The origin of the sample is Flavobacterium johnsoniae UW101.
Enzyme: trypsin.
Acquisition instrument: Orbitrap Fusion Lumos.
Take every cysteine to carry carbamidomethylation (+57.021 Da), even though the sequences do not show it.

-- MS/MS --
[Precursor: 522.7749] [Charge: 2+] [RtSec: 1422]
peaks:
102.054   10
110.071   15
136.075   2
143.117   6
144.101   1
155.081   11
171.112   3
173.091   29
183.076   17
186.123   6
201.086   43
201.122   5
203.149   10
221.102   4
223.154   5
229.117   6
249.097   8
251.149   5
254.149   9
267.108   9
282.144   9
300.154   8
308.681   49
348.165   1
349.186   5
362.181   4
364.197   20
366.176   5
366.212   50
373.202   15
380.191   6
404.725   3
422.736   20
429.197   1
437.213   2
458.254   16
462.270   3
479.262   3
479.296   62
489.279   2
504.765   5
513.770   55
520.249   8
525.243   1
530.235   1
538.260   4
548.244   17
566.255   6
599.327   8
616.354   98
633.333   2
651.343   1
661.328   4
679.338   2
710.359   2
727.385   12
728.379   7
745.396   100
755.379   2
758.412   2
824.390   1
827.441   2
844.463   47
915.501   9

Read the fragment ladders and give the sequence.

The precursor m/z of 522.7749 at charge 2+ translates to a neutral mass of 1043.535 Da.

The y ladder begins at 19.018 (water plus a proton) and is read from the C-terminus:
y 203.149: +184.131 = a gap (could be A + L/I, in either order)
y 366.212: +163.063 = Y
y 479.296: +113.084 = L/I
y 616.354: +137.058 = H
y 745.396: +129.042 = E
y 844.463: +99.067 = V
y 915.501: +71.038 = A
End of the y ladder to MH+: 129.04 = E

b ladder (N-terminus first), start = proton (1.007):
b2 201.086: +200.079 = a gap (could be A + E, in either order)
b3 300.154: +99.068 = V
b4 429.197: +129.043 = E
b5 566.255: +137.058 = H
b6 679.338: +113.083 = L/I
From the end of the b ladder to the whole peptide (MH+, less water): 347.19 = a gap of unknown composition

So far the sequence reads EAVEHLY[184.131 Da], with masses in place of the unread parts. L stands for leucine or isoleucine, which have the same mass.

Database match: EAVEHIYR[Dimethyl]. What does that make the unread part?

The gap of 184.131 is R[Dimethyl], calculated 184.132.
Its calculated mass is 1043.540 Da, and the precursor gives 1043.535.

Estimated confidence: high, 90%
Peak annotations:
| m/z | ion |
|---|---|
| 203.149 | y1 |
| 366.212 | y2 |
| 479.296 | y3 |
| 616.354 | y4 |
| 308.681 | y4^2 |
| 745.396 | y5 |
| 373.202 | y5^2 |
| 844.463 | y6 |
| 422.736 | y6^2 |
| 915.501 | y7 |
| 458.254 | y7^2 |
| 201.086 | b2 |
| 300.154 | b3 |
| 429.197 | b4 |
| 566.255 | b5 |
| 679.338 | b6 |
| 186.123 | y1-NH3 |
| 349.186 | y2-NH3 |
| 462.270 | y3-NH3 |
| 599.327 | y4-NH3 |
| 727.385 | y5-H2O |
| 364.197 | y5-H2O^2 |
| 827.441 | y6-NH3 |
| 183.076 | b2-H2O |
| 282.144 | b3-H2O |
| 548.244 | b5-H2O |
| 661.328 | b6-H2O |
| 824.390 | b7-H2O |
| 102.054 | a1 |
| 173.091 | a2 |
| 538.260 | a5 |
| 651.343 | a6 |
| 513.770 | precursor-H2O^2 |
| 143.117 | internal-AV-CO |
| 171.112 | internal-AV |
| 201.122 | internal-VE-CO |
| 223.154 | internal-HI-CO |
| 229.117 | internal-VE |
| 249.097 | internal-EH-H2O |
| 251.149 | internal-HI |
| 267.108 | internal-EH |
| 348.165 | internal-VEH-H2O |
| 362.181 | internal-EHI-H2O |
| 366.176 | internal-VEH |
| 380.191 | internal-EHI |
| 437.213 | internal-AVEH |
| 479.262 | internal-VEHI |
| 110.071 | Imm-H |
| 136.075 | Imm-Y |